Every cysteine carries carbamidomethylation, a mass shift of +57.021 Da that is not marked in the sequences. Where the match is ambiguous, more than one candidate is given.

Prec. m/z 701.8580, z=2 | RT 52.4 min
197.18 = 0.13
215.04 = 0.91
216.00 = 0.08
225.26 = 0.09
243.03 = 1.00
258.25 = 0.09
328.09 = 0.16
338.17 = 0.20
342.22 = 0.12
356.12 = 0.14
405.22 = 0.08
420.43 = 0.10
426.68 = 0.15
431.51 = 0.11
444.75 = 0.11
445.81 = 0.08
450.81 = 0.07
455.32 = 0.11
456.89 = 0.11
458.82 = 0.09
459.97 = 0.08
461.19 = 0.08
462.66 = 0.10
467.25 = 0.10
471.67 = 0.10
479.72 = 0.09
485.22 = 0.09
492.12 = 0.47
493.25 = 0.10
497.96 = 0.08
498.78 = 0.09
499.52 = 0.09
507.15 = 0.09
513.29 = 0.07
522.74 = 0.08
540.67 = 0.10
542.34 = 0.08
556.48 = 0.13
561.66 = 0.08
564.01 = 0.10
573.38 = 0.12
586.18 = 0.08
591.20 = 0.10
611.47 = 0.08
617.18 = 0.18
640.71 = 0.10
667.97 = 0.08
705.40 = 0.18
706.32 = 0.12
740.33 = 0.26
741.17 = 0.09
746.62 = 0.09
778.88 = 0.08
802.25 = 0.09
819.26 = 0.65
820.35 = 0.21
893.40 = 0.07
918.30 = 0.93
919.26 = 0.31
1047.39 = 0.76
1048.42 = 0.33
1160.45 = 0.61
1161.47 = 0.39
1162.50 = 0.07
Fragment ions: y3 (405.22), y4 (492.12), y5 (591.20), y7 (819.26), y8 (918.30), y9 (1047.39), y10 (1160.45), b2 (243.03), b3 (356.12), b4 (485.22), y7-NH3 (802.25), y8-H2O 2+ (450.81), b3-H2O (338.17), b4-H2O (467.25), b8-H2O (893.40), a2 (215.04), a3 (328.09), y4 isotope (493.25), y7 isotope (820.35), y8 isotope (919.26), y9 isotope (1048.42), y10 isotope (1161.47)
Interpretation: EILEVNNVSEEK
Probability correct: 0.99
Alternatives: none in contention
Modified residues: none; Chemical formula: C59H99N15O24; Calculated mass: 1401.6987 Da; Mass error: +1.9 ppm; Share of listed intensity explained: 64%; Bond coverage: 7 of 11; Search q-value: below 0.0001; Source protein: 2,4-diaminopentanoate dehydrogenase C-terminal domain-containing protein (HMPREF0389_01077, D6GQV1); Residues: 186-197; Protein's organism: Filifactor alocis

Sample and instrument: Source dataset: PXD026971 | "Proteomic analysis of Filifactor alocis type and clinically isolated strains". Sample organism: Filifactor alocis. Recorded for this sample: material: cells; medium: fastidious anaerobe agar; time: 3 days; extract: tryptic digest (PreOmics iST). Digestion: trypsin. Instrument and fragmentation method: Orbitrap Fusion, HCD. Fragments were measured at unit resolution, so match them within 0.5 m/z.